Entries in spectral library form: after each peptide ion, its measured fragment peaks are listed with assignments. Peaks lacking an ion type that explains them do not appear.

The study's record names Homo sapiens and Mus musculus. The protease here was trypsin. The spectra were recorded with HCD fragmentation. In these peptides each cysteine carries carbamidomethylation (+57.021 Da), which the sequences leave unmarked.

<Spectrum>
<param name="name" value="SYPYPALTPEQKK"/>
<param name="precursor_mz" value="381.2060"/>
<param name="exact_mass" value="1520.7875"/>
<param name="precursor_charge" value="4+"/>
<peak_mz>129.10 130.09 136.08 147.11 244.14 275.21 315.18 365.71 511.23 532.31 629.36 730.42</peak_mz>
<relInt>0.91 0.73 0.10 1.00 0.05 0.06 0.21 0.07 0.12 0.07 0.33 0.08</relInt>
<label>"y1-H2O" "y1-NH3" "immonium Y" "y1" "y6+++" "y2" "y5++" "y6++" "b4" "y4" "y5" "y6"</label>
</Spectrum>
Probability correct: 0.90

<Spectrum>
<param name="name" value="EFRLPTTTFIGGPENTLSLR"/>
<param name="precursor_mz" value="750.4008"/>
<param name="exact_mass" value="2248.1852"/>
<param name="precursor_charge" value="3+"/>
<peak_mz>120.08 127.09 155.08 175.12 199.11 201.12 227.10 228.13 288.20 341.14 375.24 464.75 465.25 473.75 488.32 493.77 528.28 529.27 538.28 538.78 546.30 547.28 589.36 703.41 726.38 744.40 827.44 832.45 845.45 918.50 928.49 929.50 946.50 986.53 1026.53 1043.55 1065.57 1075.55 1093.57 1156.62 1178.66 1206.66 1263.68 1320.69</peak_mz>
<relInt>0.53 0.04 0.04 0.09 0.05 0.05 0.06 0.03 0.04 0.02 0.08 0.12 0.30 0.05 0.06 0.06 0.03 0.04 0.09 0.05 0.03 0.06 0.06 0.13 0.03 0.06 0.03 0.09 0.04 0.03 0.17 0.35 0.22 0.26 0.04 1.00 0.13 0.03 0.43 0.18 0.08 0.10 0.10 0.11</relInt>
<label>"immonium F" "int GP-CO" "int GP" "y1" "int PT" "int LS" "int PE" "int IGG" "y2" "int PEN" "y3" "b8-H2O++" "y8++" "b8++" "y4" "y9++" "b4-H2O" "b4-NH3" "b9-H2O++" "b9-NH3++" "b4" "b9++" "y5" "y6" "b6-H2O" "b6" "b7-H2O" "y7" "b7" "a8" "b8-H2O" "y8" "b8" "y9" "y10-NH3" "y10" "a9" "b9-H2O" "b9" "y11" "a10" "b10" "b11" "b12"</label>
</Spectrum>
Probability correct: 0.99

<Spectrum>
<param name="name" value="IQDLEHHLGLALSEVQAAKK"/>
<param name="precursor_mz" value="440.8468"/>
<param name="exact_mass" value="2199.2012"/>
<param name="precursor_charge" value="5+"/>
<peak_mz>110.07 129.10 130.09 143.12 147.11 157.13 171.11 173.13 185.13 189.09 199.07 200.14 201.12 217.08 225.12 228.13 242.15 275.21 322.71 346.25 357.18 378.22 387.23 417.28 430.75 437.22 487.29 493.76 522.26 528.31 545.34 578.81 614.33 644.41 670.87 705.38 773.45 860.48 873.42 986.50 1043.52</peak_mz>
<relInt>0.20 0.70 0.19 0.12 0.52 0.29 0.14 0.09 0.09 0.44 0.09 0.14 0.28 0.52 0.11 0.14 0.28 0.20 0.23 0.13 0.14 0.11 0.13 0.37 1.00 0.13 0.17 0.26 0.81 0.31 0.41 0.78 0.56 0.57 0.09 0.18 0.20 0.34 0.13 0.15 0.14</relInt>
<label>"immonium H" "y1-H2O" "y1-NH3" "int LG-CO" "y1" "int LA-CO" "int LG" "int LS-CO" "int LA" "int SE-CO" "int SE-H2O" "int AK" "int LS" "int SE" "b2-NH3" "int VQ" "b2" "y2" "y6++" "y3" "b3" "y7-H2O++" "y7++" "y4" "y8++" "b7++" "y9++" "b8++" "b9++" "y5-NH3" "y5" "b10++" "b11++" "y6" "b12++" "b13-H2O++" "y7" "y8" "b7" "b8" "b9"</label>
</Spectrum>
Probability correct: 0.99

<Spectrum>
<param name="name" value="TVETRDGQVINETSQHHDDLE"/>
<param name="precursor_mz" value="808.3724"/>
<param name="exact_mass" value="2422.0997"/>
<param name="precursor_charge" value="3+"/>
<peak_mz>110.07 148.06 173.13 201.12 228.13 244.09 261.14 435.21 444.21 484.74 493.75 532.22 541.23 628.26 662.77 671.83 719.32 759.36 765.32 802.37 802.70 887.42 958.49 980.41 986.49 1024.47 1063.44 1071.58 1073.47 1081.46 1081.99 1099.57 1103.00 1103.49 1112.00 1138.52 1192.49 1210.50 1213.62 1307.52 1324.54 1342.66 1437.62</peak_mz>
<relInt>0.07 0.18 0.68 0.28 0.06 0.06 0.09 0.10 0.27 0.10 0.28 0.05 0.07 0.16 0.12 0.14 0.11 0.20 0.17 0.15 0.31 0.81 0.24 0.25 1.00 0.07 0.08 0.07 0.09 0.31 0.35 0.35 0.11 0.11 0.26 0.09 0.08 0.19 0.11 0.09 0.66 0.09 0.15</relInt>
<label>"immonium H" "y1" "a2" "b2" "int QV" "int NE" "y2" "b8-H2O++" "b8++" "b9-H2O++" "b9++" "y9-H2O++" "y9++" "y5" "y11++" "b12++" "y12++" "b7" "y6" "p-H2O+++" "p-NH3+++" "b8" "a9" "y8" "b9" "b18++" "y9-H2O" "a10" "b19-NH3++" "y9" "b19++" "b10" "y19-H2O++" "y19-NH3++" "y19++" "b20++" "y10-H2O" "y10" "b11" "y11-NH3" "y11" "b12" "y12"</label>
</Spectrum>
Probability correct: 0.99

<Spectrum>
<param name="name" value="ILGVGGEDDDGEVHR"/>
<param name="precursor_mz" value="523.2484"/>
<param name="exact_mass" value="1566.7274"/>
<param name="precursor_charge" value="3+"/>
<peak_mz>110.07 115.05 129.10 129.11 157.10 159.08 171.11 175.12 187.07 199.18 214.12 227.18 244.09 284.20 312.18 411.25 414.19 471.70 527.22 540.29 555.73 564.74 584.23 593.24 597.31 642.78 662.78 671.28 712.34 727.83 827.36 942.39 1071.43 1128.45 1167.45 1185.48</peak_mz>
<relInt>0.07 0.07 0.78 0.05 0.20 0.05 0.07 0.31 0.07 1.00 0.05 0.30 0.10 0.20 0.26 0.26 0.04 0.09 0.05 0.05 0.05 0.11 0.13 0.66 0.39 0.12 0.05 0.19 0.33 0.08 0.27 0.45 0.12 0.12 0.06 0.59</relInt>
<label>"immonium H" "int GG" "int GV-CO" "immonium R" "int GV" "int GE-CO" "int LG" "y1" "int GE" "a2" "int GVG" "b2" "int GGE" "b3" "y2" "y3" "y7++" "y8++" "y9-H2O++" "y4" "y10-H2O++" "y10++" "y11-H2O++" "y11++" "y5" "y12++" "y13-NH3++" "y13++" "y6" "y14++" "y7" "y8" "y9" "y10" "y11-H2O" "y11"</label>
</Spectrum>
Probability correct: 0.99